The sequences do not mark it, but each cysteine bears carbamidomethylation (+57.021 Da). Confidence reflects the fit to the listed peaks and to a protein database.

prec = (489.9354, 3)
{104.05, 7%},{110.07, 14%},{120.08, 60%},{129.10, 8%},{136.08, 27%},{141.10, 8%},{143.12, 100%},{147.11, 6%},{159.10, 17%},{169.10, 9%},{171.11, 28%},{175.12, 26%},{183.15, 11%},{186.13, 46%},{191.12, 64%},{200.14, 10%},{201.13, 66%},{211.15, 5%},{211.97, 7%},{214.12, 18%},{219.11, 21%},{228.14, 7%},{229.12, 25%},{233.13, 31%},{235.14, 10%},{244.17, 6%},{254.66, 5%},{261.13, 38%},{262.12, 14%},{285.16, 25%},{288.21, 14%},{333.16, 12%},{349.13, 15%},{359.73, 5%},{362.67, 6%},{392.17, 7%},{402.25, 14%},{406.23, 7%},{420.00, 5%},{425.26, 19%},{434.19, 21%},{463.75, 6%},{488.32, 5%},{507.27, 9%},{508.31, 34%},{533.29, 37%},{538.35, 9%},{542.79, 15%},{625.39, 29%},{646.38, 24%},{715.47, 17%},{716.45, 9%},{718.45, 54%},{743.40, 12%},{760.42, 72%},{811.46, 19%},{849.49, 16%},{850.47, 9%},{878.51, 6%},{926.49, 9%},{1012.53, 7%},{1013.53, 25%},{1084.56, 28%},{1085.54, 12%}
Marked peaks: a2 (143.12), y5 (625.39), y9 (1084.56), b2 (171.11), y1 (175.12), b3 (285.16), y8 (1013.53), y6 (811.46), y3 (425.26), immonium W (159.10), y9^2 (542.79), y2 (288.21), immonium H (110.07), y8^2 (507.27), y4 (538.35), y7 (926.49), y6^2 (406.23), y7^2 (463.75)
Interpretation: GINVASDWSIHLR [near certain, 99%]
Modifications: none
Precursor mass error: +14.5 ppm
Explained intensity: 31%
Bonds covered: 11 of 12
Species: Homo sapiens
Observed mass: 1466.784 Da
Specificity: one end was not made by the enzyme

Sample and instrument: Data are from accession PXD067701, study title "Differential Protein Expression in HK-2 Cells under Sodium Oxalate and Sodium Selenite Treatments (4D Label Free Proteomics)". Material from Homo sapiens was analysed. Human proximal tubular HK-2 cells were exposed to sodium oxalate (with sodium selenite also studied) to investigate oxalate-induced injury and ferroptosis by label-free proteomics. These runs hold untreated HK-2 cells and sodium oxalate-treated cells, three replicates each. Sample details: strain: HK-2; material: cells. The peptides come from proteins digested with trypsin. Instrument = Q Exactive; fragmentation = HCD.